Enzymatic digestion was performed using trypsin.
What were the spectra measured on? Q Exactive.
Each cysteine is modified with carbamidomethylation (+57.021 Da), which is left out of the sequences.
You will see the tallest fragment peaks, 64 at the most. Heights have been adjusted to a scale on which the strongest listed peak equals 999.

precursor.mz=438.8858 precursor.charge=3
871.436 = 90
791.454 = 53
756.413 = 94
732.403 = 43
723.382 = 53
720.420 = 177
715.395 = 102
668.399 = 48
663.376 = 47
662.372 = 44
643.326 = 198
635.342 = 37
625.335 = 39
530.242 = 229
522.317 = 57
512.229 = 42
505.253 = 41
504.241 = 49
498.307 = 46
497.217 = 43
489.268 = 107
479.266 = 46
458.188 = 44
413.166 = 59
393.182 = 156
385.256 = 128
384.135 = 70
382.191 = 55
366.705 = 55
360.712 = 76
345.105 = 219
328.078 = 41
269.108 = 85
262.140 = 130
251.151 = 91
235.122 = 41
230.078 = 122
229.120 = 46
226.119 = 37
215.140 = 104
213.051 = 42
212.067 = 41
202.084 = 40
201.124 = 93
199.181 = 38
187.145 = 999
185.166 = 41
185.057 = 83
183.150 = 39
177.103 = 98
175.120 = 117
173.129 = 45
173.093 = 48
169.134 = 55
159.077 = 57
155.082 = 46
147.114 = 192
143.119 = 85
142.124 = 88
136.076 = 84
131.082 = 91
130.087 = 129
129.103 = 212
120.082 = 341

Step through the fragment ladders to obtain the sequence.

A precursor at m/z 438.8858 with charge 3+ means a neutral mass of 1313.636 Da.

y ladder, starting at 19.018 for water plus a proton, read from the C-terminus:
y1 147.114: +128.096 = K
y2 262.140: +115.026 = D
y3 393.182: +131.042 = M
y4 530.242: +137.060 = H
y5 643.326: +113.084 = L/I
y6 756.413: +113.087 = L/I
y7 871.436: +115.023 = D
Interval from the last y ion to the full peptide (MH+): 443.21 = residues left unassigned

These steps get as far as (443.21 Da)DLLHMDK, leaving the gaps open. Read L as L or I.

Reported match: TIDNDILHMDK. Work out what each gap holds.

The gap of 443.21 is TIDN, calculated 443.202.
Whole peptide: calculated 1313.629 Da, measured 1313.636.

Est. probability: 0.99
Matched peaks: 187.15 = a2 | 530.24 = y4 | 345.11 = internal-DND | 129.10 = y1-H2O | 643.33 = y5 | 147.11 = y1 | 393.18 = y3 | 262.14 = y2 | 130.09 = y1-NH3 | 215.14 = b2 | 756.41 = y6 | 871.44 = y7 | 384.14 = internal-HMD | 382.19 = internal-LHM | 479.27 = internal-DILH | 458.19 = internal-IDND | 497.22 = internal-LHMD | 512.23 = y4-H2O